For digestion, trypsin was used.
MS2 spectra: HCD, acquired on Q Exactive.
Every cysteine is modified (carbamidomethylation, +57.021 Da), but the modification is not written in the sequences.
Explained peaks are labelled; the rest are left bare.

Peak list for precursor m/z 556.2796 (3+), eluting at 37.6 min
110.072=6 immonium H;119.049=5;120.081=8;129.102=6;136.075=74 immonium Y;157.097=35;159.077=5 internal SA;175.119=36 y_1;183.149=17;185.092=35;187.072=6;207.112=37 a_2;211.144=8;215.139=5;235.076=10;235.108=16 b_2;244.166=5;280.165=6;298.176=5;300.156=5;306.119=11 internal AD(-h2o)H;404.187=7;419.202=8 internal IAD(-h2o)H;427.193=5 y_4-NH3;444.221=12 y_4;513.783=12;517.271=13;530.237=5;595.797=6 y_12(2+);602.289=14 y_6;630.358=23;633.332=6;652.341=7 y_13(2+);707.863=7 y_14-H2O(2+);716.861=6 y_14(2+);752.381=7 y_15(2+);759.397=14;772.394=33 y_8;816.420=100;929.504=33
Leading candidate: YAEIAD(-h2o)HLGLSAPGDR
Confidence in the match: strong
Modified residues: dehydration on D6; Calculated mass: 1665.8111 Da; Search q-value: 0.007; Neutral mass: 1665.817 Da; Order taken from the database: A5-L8, G9-L10, S11-A12, P13-D15